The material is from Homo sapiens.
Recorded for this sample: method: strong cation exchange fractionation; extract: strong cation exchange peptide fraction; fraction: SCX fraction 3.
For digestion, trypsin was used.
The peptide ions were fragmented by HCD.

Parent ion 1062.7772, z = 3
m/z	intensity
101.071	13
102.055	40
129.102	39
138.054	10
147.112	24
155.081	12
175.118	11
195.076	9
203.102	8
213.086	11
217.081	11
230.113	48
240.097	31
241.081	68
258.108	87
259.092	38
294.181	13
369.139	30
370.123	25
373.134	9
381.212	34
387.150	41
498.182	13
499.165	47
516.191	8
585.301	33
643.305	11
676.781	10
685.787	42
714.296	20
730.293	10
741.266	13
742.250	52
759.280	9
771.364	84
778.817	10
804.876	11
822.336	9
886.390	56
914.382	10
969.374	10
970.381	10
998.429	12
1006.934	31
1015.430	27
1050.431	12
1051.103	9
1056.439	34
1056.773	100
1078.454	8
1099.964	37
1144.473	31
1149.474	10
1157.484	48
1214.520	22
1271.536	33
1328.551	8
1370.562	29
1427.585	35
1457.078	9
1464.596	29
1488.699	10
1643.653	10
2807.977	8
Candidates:
1. QEEEQDLDGEKGPSSEGPEEEDGEGFSFK selected as M+1 [strong]
Molecular formula: C132H193N33O59 | Theoretical neutral mass: 3184.3116 Da | Cleavages seen: 21 of 28 | From protein: Matrix-remodeling-associated protein 7 (MXRA7, P84157) | Location: 114-142 | Organism: Homo sapiens
Peak annotations:
101.071	13	a1
102.055	40	imm. E
129.102	39	y1-18
138.054	10	none
147.112	24	y1
155.081	12	internal GP
175.118	11	none
195.076	9	none
203.102	8	none
213.086	11	none
217.081	11	internal SE
230.113	48	a2
240.097	31	b2-18
241.081	68	b2-17
258.108	87	b2
259.092	38	internal EE
294.181	13	y2
369.139	30	b3-18
370.123	25	b3-17
373.134	9	internal EQD
381.212	34	y3
387.150	41	b3
498.182	13	b4-18
499.165	47	b4-17
516.191	8	b4
585.301	33	y5
643.305	11	none
676.781	10	y12-18^2
685.787	42	y12^2
714.296	20	y13^2
730.293	10	none
741.266	13	b6-18
742.250	52	b6-17
759.280	9	b6
771.364	84	y7
778.817	10	y14^2
804.876	11	none
822.336	9	y15^2
886.390	56	y8
914.382	10	y17^2
969.374	10	b8-18
970.381	10	b8-18 iso1
998.429	12	none
1006.934	31	y19^2
1015.430	27	y9
1050.431	12	none
1051.103	9	none
1056.439	34	p-18^3
1056.773	100	p-17^3
1078.454	8	none
1099.964	37	y21^2
1144.473	31	y10
1149.474	10	none
1157.484	48	y22^2
1214.520	22	none
1271.536	33	y24^2
1328.551	8	none
1370.562	29	y12
1427.585	35	y13
1457.078	9	none
1464.596	29	y27^2
1488.699	10	none
1643.653	10	y15
2807.977	8	none